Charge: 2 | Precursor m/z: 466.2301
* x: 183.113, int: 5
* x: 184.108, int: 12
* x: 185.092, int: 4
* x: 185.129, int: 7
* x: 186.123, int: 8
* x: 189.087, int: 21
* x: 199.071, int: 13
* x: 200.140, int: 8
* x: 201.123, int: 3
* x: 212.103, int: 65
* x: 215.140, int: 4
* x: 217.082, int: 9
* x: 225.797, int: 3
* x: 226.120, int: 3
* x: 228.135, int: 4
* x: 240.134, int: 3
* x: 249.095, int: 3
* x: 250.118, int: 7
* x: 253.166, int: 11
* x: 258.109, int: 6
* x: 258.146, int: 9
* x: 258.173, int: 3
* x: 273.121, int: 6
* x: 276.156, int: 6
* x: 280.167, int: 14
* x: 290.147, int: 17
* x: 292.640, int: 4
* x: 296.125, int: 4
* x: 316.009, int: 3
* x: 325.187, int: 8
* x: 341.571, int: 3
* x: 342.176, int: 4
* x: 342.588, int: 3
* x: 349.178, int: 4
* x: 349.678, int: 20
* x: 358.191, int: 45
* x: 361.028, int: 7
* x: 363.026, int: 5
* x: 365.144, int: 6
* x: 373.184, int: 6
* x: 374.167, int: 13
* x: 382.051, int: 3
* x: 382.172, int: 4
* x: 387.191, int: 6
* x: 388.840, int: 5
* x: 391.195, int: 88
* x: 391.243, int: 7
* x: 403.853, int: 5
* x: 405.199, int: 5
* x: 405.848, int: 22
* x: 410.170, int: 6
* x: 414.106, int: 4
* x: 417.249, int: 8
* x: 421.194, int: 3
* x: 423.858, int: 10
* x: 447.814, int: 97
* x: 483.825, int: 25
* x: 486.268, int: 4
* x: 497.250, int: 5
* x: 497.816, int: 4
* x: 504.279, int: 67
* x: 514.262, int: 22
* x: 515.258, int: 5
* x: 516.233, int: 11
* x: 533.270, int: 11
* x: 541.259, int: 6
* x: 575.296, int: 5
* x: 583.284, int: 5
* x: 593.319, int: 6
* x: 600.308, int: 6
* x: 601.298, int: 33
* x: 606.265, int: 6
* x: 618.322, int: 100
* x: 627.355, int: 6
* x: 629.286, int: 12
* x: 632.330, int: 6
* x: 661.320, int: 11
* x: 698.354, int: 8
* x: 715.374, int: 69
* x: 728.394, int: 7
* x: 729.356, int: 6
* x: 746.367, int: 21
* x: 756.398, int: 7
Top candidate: ESPNITDR - near certain
PTMs: none | Formula: C37H62N12O16 | Precursor mass error: +5.3 ppm | Bonds covered: 5 of 7 | Organism: Homo sapiens | Precursor neutral mass: 930.446 Da | Order taken from the database: E1-S2, D7-R8
Ion assignments: y2+ (290.147); y3+ (391.195); y4+ (504.279); y5+ (618.322); y6+ (715.374); y6++ (358.191); b2+ (217.082); b5+ (541.259); y2-NH3+ (273.121); y3-H2O+ (373.184); y3-NH3+ (374.167); y4-H2O+ (486.268); y5-H2O+ (600.308); y5-NH3+ (601.298); y6-NH3+ (698.354); y6-NH3++ (349.678); b2-H2O+ (199.071); b3-H2O+ (296.125); b4-H2O+ (410.170); a2+ (189.087); int. PN-CO (184.108); int. SP (185.092); int. NI-CO (200.140); int. PN (212.103); int. IT (215.140); int. NI (228.135); int. PNI (325.187)

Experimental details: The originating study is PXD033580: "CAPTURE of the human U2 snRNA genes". Biological source: Homo sapiens. Recorded for this sample: strain: HEK293 stably expressing dCas9BAP and BirA; material: crosslinked chromatin; treatment: DSE guide RNA (G3); time: 24 h after guide transfection; extract: streptavidin pull-down of biotinylated dCas9. Proteins were cut into peptides with trypsin. Tandem mass spectra were obtained on Q Exactive by means of HCD fragmentation.